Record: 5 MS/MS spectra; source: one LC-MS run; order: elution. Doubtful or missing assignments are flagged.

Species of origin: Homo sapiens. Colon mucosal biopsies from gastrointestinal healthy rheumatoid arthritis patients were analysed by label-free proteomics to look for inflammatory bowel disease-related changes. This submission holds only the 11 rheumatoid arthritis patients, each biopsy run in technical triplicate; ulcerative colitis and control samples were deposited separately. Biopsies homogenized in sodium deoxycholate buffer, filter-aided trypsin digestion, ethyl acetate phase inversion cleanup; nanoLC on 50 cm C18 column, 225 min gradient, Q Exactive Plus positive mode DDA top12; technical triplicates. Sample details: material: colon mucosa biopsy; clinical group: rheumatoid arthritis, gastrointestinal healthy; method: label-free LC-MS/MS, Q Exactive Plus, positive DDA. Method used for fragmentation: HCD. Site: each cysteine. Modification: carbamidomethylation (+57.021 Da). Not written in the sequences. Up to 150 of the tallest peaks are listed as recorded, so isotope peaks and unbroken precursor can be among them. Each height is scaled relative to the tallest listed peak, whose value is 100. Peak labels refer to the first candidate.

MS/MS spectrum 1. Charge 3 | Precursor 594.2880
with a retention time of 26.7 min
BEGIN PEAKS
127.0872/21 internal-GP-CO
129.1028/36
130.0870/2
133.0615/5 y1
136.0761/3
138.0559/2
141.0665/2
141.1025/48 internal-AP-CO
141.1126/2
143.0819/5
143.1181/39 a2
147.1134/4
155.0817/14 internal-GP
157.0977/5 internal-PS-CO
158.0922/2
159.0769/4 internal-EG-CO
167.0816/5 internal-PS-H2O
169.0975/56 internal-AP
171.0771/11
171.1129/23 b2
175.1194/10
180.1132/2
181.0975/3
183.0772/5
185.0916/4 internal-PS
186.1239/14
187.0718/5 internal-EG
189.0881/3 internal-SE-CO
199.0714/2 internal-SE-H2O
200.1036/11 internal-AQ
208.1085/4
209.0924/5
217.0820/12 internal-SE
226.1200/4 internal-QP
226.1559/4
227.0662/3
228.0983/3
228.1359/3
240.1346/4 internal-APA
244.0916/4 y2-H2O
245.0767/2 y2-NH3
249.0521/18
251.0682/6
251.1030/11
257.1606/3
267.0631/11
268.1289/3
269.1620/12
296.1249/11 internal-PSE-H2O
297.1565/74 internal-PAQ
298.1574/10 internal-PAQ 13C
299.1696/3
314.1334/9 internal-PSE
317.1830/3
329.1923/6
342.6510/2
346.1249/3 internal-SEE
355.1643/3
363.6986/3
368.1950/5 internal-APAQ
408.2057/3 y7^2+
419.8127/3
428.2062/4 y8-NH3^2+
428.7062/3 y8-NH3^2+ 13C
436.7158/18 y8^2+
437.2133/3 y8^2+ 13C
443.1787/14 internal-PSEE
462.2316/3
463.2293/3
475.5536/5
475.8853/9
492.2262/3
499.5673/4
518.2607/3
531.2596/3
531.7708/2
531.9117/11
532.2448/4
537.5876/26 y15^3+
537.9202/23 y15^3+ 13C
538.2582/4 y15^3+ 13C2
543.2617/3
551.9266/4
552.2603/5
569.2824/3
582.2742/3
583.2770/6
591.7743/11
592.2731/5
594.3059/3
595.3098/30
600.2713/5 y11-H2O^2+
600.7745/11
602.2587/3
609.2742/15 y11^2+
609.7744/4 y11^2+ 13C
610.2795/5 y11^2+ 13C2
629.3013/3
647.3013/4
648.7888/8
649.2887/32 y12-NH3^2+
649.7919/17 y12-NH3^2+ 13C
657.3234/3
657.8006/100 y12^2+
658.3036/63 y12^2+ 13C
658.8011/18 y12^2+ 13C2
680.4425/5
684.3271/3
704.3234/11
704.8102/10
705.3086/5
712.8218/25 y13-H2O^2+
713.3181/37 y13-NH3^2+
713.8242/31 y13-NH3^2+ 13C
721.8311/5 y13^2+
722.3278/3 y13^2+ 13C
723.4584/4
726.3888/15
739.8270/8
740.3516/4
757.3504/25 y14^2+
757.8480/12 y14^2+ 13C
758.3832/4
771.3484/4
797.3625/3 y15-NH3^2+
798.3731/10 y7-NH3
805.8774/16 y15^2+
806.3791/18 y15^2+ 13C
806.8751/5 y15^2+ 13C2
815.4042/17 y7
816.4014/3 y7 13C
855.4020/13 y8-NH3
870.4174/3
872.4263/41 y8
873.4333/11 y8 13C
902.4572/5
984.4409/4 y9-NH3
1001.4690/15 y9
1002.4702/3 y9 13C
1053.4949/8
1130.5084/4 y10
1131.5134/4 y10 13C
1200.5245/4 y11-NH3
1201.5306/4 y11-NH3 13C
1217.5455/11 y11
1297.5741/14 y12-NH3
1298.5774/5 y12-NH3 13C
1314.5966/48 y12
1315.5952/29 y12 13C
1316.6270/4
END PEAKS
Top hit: VAPAQPSEEGPGRKDEN
Probability: 0.99
Share of listed intensity explained: 72% | Backbone bonds with an ion: 10 of 16 | Organism: Homo sapiens

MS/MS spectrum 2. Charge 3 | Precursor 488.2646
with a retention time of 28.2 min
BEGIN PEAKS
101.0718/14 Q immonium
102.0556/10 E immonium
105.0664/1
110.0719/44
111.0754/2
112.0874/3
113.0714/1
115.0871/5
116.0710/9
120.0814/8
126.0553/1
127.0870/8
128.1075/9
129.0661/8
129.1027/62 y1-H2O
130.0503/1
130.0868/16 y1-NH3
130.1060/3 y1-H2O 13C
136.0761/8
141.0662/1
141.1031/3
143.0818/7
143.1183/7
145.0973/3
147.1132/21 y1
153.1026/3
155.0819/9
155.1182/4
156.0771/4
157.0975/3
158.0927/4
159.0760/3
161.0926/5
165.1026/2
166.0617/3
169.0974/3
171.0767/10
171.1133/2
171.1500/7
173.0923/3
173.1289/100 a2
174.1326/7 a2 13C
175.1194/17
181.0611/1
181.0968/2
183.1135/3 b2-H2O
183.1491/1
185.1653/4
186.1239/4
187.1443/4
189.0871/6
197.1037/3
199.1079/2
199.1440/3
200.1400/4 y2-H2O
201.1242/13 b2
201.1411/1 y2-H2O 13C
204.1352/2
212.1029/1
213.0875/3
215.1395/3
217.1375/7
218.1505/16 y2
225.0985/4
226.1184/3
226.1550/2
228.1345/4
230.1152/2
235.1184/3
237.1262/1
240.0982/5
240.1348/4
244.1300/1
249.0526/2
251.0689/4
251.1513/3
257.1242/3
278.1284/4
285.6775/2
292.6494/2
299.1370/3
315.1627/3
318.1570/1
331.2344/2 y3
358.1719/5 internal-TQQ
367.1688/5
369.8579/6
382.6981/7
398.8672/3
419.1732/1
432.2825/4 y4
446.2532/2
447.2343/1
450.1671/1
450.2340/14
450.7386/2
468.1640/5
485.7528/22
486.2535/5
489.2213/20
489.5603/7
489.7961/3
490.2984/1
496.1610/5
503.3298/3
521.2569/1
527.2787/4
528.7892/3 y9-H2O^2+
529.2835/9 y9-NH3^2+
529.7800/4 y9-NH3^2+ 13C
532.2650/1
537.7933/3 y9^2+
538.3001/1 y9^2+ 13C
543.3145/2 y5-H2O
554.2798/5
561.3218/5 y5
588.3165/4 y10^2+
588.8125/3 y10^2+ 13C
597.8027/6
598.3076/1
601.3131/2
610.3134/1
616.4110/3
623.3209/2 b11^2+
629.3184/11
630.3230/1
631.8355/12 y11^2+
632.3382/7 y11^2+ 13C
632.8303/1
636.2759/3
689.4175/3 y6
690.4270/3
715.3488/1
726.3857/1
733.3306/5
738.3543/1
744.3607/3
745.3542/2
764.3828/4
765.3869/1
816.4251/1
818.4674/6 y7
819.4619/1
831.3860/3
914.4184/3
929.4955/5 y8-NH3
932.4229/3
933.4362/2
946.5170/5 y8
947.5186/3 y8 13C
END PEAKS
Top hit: SISTQQEKETIAK
Probability: 0.99
Share of listed intensity explained: 41% | Backbone bonds with an ion: 11 of 12 | Organism: Homo sapiens

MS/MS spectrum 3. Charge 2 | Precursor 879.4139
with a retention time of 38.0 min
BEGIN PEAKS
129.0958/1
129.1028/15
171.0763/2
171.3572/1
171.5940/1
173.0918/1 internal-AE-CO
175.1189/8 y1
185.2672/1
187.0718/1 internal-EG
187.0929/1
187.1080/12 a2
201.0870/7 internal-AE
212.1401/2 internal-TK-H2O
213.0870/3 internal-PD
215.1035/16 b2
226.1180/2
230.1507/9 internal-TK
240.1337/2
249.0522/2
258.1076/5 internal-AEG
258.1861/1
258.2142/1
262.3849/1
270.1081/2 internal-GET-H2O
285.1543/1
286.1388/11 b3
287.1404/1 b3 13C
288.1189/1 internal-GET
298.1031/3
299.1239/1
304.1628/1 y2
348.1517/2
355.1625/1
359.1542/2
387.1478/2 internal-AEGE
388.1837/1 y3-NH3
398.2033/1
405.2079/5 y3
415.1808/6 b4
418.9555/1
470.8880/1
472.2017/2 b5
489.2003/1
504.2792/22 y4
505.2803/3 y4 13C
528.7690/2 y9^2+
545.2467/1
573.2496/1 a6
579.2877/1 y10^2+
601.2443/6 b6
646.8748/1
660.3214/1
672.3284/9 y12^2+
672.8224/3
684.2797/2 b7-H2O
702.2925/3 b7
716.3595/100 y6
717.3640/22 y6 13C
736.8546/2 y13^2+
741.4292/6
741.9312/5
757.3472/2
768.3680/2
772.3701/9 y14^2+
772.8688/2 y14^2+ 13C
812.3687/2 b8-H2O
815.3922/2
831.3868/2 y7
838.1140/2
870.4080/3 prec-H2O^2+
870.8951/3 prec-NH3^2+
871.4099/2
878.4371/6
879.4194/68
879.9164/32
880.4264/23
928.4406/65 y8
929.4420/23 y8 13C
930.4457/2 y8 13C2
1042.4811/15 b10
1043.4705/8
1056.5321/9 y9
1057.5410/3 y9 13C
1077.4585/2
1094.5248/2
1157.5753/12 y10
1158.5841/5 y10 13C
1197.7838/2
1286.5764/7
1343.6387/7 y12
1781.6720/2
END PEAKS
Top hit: N(+0.98)VAEGETKPDPDVTER
Probability: 0.99
Share of listed intensity explained: 66% | Backbone bonds with an ion: 13 of 15 | Organism: Homo sapiens

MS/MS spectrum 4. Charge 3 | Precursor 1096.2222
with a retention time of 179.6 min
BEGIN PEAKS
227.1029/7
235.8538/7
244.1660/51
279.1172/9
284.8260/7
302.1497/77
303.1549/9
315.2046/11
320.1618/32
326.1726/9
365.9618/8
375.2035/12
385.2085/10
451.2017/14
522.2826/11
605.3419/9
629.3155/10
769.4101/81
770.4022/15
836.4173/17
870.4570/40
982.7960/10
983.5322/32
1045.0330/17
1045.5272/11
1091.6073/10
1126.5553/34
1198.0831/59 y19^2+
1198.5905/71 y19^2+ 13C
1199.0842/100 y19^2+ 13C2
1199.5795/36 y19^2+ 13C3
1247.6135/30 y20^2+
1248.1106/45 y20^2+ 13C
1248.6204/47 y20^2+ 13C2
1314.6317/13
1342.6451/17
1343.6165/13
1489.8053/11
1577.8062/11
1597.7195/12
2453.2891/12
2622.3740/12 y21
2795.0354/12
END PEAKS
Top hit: (+42.01)-WWHLKVTFYLPVVWMQFLTVMNYSR
Probability: 0.60

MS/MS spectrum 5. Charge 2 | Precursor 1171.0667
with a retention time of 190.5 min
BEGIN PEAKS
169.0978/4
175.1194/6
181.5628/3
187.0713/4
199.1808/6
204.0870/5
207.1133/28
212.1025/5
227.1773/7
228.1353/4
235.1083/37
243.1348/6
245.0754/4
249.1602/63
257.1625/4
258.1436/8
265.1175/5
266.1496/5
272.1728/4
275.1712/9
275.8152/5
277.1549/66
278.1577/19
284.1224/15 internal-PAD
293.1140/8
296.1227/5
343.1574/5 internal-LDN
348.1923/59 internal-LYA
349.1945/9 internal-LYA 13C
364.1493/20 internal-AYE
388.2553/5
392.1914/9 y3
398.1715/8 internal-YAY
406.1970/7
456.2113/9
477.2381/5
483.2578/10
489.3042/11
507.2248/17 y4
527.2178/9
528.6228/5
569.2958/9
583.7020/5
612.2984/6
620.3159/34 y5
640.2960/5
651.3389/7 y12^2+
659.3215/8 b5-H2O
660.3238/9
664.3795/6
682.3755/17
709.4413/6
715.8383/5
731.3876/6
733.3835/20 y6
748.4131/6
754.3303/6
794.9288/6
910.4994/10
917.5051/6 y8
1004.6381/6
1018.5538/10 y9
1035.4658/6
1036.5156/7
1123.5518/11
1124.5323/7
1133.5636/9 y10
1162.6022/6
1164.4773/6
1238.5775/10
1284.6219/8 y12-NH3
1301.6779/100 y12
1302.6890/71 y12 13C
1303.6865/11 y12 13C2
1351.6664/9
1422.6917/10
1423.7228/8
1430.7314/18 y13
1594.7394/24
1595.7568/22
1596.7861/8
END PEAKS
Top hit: (+43.01)-SNRLYAYEPADTALLLDNMK
Probability: 0.90
Share of listed intensity explained: 41% | Backbone bonds with an ion: 9 of 19 | Organism: Homo sapiens